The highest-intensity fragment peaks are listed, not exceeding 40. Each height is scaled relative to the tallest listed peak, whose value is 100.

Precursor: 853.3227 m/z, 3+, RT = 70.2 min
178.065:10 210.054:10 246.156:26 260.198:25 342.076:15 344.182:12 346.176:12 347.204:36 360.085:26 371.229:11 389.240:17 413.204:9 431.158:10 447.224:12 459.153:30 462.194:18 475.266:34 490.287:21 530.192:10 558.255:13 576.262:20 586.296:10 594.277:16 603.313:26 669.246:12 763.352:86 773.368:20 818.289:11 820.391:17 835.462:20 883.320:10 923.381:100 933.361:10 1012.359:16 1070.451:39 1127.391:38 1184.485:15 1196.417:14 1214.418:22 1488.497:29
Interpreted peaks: 246.156 = y2+, 347.204 = y3+, 475.266 = y4+, 603.313 = y5+, 763.352 = y6+, 923.381 = y7+, 462.194 = y7++, 1070.451 = y8+, 1184.485 = y9+, 360.085 = b3+, 459.153 = b4+, 530.192 = b5+, 883.320 = b8+, 1012.359 = b9+, 1127.391 = b10+, 1214.418 = b11+, 1488.497 = b13+, 818.289 = b14++, 586.296 = y5-NH3+, 342.076 = b3-H2O+, 1196.417 = b11-H2O+, 431.158 = a4+
ID: C[Pyro-carbamidomethyl]SEVATHDEDSC[Carbamidomethyl]NFC[Carbamidomethyl]C[Carbamidomethyl]QQTAR, 70%; else anything else, 30%

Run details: Organisms in this study: Caenorhabditis elegans and Homo sapiens. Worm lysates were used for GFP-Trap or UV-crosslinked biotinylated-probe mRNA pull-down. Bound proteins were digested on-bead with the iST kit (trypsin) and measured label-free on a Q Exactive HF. Protease for the digest: trypsin. Run on Q Exactive HF, fragmented with HCD.